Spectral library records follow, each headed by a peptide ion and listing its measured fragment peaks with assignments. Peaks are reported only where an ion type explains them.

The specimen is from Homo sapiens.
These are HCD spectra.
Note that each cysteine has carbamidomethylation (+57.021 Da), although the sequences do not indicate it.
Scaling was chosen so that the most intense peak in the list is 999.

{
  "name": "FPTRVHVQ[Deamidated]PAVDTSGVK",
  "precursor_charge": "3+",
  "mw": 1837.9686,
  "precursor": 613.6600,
  "ms2": [[110.07, 416, "Imm-H"], [120.08, 999, "Imm-F"], [129.10, 532, "y1-H2O"], [130.09, 191, "y1-NH3"], [141.10, 208, "int. PA-CO"], [147.11, 271, "y1"], [169.10, 224, "int. PA"], [369.71, 608, "b6^2+"], [383.19, 103, "int. PAVD"], [419.24, 277, "b7^2+"], [437.24, 514, "y9^2+"], [483.76, 602, "b8^2+"], [491.28, 198, "y5"], [564.64, 93, "y16^3+"], [564.98, 130, "y16^3+ 13C"], [567.80, 118, "b10^2+"], [606.31, 238, "y6"], [705.38, 244, "y7"], [738.41, 372, "b6"], [776.41, 187, "y8"], [837.47, 102, "b7"], [846.46, 190, "y16^2+"], [846.96, 252, "y16^2+ 13C"], [873.47, 868, "y9"], [966.52, 314, "b8"], [1002.52, 164, "y10"]]
}
Probability: 0.90

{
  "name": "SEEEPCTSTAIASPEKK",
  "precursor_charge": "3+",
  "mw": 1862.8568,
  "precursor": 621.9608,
  "ms2": [[102.06, 143, "Imm-E"], [129.10, 196, "y1-H2O"], [147.11, 65, "y1"], [189.09, 749, "a2"], [199.07, 59, "b2-H2O"], [217.08, 801, "b2"], [227.10, 72, "int. EP"], [231.10, 80, "int. EE-CO"], [241.08, 164, "int. EE-H2O"], [258.09, 201, "int. PC"], [259.09, 232, "int. EE"], [275.21, 160, "y2"], [346.13, 222, "b3"], [355.20, 80, "int. PEK"], [442.23, 55, "int. SPEK"], [475.17, 106, "b4"], [501.30, 213, "y4"], [588.34, 140, "y5"], [646.83, 71, "y12^2+"], [647.33, 88, "y12^2+ 13C"], [659.37, 341, "y6"], [686.34, 64, "y13-H2O^2+"], [686.85, 86, "y13-NH3^2+"], [695.35, 999, "y13^2+"], [750.87, 145, "y14-H2O^2+"], [772.46, 190, "y7"], [824.40, 91, "y15^2+"], [843.50, 146, "y8"], [944.54, 109, "y9"], [1031.57, 98, "y10"], [1132.62, 190, "y11"], [1292.64, 58, "y12"], [1293.65, 68, "y12 13C"]]
}
Probability: 0.99